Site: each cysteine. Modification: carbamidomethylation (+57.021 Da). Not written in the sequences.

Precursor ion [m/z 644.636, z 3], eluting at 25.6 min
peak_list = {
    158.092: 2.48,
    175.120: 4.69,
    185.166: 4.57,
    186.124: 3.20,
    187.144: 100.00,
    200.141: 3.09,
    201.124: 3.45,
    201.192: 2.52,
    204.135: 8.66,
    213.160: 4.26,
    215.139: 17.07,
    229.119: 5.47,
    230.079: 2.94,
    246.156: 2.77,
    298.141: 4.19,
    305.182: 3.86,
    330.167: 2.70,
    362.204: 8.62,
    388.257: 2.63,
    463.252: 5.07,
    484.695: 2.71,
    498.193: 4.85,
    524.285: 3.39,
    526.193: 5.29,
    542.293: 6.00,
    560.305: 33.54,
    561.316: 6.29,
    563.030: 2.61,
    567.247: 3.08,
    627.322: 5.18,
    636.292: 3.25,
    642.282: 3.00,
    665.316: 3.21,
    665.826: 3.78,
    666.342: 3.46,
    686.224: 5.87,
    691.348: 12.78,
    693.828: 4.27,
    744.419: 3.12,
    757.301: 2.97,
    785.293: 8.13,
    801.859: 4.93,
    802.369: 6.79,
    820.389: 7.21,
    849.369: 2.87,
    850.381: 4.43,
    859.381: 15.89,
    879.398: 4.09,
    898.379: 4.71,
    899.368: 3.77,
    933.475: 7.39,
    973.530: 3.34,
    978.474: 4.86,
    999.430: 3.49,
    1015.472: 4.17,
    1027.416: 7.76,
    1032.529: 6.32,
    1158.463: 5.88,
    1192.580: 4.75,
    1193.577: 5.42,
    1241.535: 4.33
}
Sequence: TLDSEGHCVLEMPTGTGK
Estimated probability: 99%
Modified residues: only the fixed ones | Monoisotopic mass: 1930.8765 Da | Bond coverage: 14 of 17 | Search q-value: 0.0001
Marked peaks: 204.135: y2+, 305.182: y3+, 362.204: y4+, 463.252: y5+, 560.305: y6+, 691.348: y7+, 820.389: y8+, 933.475: y9+, 1032.529: y10+, 1192.580: y11+, 665.316: y12++, 693.828: y13++, 801.859: y15++, 859.381: y16++, 215.139: b2+, 330.167: b3+, 999.430: b9+, 1241.535: b11+, 186.124: y2-H2O+, 542.293: y6-H2O+, 802.369: y8-H2O+, 850.381: y16-H2O++, 187.144: a2+, 185.166: int. VL-CO, 201.124: int. LD-CO, 213.160: int. VL, 229.119: int. LD, 1193.577: y11+ 13C

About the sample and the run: Recorded for this sample: organism: Plasmodium falciparum; strain: NF54; extract: streptavidin pull-down of biotinylated proteins; method: nanoLC-MS/MS Orbitrap Exploris 480 DDA positive mode. Digestion protease: trypsin. Fragmentation was done with HCD.